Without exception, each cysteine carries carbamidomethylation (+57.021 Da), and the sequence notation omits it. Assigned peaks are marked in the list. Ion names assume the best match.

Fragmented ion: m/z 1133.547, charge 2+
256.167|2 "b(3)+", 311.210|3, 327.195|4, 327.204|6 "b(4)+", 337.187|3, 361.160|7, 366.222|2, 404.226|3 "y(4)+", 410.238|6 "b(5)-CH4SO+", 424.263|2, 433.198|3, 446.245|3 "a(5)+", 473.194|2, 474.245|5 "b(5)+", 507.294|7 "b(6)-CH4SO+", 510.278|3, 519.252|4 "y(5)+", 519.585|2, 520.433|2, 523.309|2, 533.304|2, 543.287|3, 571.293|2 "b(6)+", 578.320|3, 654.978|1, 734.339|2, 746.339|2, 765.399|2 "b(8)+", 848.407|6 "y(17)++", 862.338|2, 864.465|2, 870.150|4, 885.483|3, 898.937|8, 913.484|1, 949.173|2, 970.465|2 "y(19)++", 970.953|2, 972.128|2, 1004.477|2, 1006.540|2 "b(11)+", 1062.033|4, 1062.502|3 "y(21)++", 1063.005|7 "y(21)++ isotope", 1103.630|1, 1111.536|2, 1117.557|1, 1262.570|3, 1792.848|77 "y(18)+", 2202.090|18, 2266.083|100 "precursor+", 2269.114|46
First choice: AALAM(+15.99)PPPAGLTGEGAYYDAASR (0.90)
Mods: oxidation on M5
Molecular formula: C99H152N26O33S
Calculated mass: 2265.0736 Da
Share of listed intensity explained: 61%
Order not shown by the fragments: A9-L11, T12-Y18, A20-R23

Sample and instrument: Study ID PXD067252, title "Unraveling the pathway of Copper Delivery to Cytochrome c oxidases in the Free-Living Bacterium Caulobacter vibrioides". The sample is from Caulobacter vibrioides NA1000. Conditions of this sample: strain: NA1000; material: whole cells. Cleavage enzyme: trypsin. Acquisition was done on timsTOF Pro.